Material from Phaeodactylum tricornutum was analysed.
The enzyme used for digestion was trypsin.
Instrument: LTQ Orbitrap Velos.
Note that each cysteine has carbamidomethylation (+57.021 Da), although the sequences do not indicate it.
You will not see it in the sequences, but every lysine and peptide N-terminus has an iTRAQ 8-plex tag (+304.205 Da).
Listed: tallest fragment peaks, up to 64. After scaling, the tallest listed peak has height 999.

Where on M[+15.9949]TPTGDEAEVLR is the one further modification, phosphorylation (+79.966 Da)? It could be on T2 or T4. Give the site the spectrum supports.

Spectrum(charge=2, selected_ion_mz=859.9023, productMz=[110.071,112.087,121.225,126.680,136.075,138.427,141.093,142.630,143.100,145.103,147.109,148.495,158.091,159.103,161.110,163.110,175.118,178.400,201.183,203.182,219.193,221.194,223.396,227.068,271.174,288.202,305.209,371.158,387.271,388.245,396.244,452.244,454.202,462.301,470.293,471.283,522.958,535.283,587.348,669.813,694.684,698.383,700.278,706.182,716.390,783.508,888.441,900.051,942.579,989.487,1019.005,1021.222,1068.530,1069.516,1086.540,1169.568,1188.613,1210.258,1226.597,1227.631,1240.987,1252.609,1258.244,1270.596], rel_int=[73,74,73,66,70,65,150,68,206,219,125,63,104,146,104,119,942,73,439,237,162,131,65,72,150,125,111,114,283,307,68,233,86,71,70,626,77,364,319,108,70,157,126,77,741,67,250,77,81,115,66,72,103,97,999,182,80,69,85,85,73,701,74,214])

T2, not T4, is consistent with y9 at 989.487 and y10 at 1086.540. Assigned site T2: M[+15.9949]T[+79.9663]PTGDEAEVLR.

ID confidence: confident
Assigned peaks: Imm-R-NH3 112.087; y1-NH3 158.091; y1 175.118; y2-NH3 271.174; y2 288.202; cleaved tag 305.209; internal-PTGD 371.158; y3 387.271; b1 452.244; b2-H3PO4 535.283; y5 587.348; y6-H2O 698.383; y6 716.390; y8 888.441; y9 989.487; y10-H2O 1068.530; y10-NH3 1069.516; y10 1086.540; y11-H3PO4 1169.568